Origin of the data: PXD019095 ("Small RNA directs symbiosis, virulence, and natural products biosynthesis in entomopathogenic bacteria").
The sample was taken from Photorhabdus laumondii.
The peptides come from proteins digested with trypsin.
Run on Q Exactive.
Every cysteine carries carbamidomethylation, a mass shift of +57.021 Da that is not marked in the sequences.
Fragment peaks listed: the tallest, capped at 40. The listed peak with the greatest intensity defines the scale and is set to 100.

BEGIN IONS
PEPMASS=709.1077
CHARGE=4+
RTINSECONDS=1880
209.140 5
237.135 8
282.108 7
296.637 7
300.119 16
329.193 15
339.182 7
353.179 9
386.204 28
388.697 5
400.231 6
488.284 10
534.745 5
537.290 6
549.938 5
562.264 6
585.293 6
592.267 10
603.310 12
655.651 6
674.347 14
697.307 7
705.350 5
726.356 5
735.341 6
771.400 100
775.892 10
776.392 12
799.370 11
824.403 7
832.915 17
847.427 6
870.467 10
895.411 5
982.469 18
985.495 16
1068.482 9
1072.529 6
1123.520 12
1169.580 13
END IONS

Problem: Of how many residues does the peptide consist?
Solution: 26 residues long.

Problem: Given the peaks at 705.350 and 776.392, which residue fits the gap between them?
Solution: The residue mass of alanine (A) is 71.037, which matches the gap of 71.042.

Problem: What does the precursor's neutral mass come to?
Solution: Neutral mass: 2832.402 Da; formula: (m/z − 1.00728) × 4.

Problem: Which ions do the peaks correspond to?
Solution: {"488.284": "y(4)", "603.310": "y(5) +D", "674.347": "y(6) +A", "771.400": "y(7) +P", "386.204": "y(7) 2+", "870.467": "y(8) +V", "985.495": "y(9) +D", "1072.529": "y(10) +S", "1169.580": "y(11) +P", "585.293": "y(11) 2+", "237.135": "b(2) +HV", "592.267": "b(5) +AM[+15.9949]H", "296.637": "b(5) 2+", "705.350": "b(6) +I", "353.179": "b(6) 2+", "776.392": "b(7) +A", "388.697": "b(7) 2+", "847.427": "b(8) +A", "726.356": "b(13) 2+", "775.892": "b(14) 2+ +V", "832.915": "b(15) 2+ +N", "982.469": "b(18) 2+ +PSD", "824.403": "b(15)-NH3 2+", "209.140": "a(2)", "282.108": "int(PSD-H2O)", "300.119": "int(PSD)"}

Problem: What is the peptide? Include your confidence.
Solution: HVAM[+15.9949]HIAASKPEYVNPSDVPADVVDR - 0.99

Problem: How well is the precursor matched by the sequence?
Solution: Referenced to the computed m/z of 709.1039, the error is +5.4 ppm.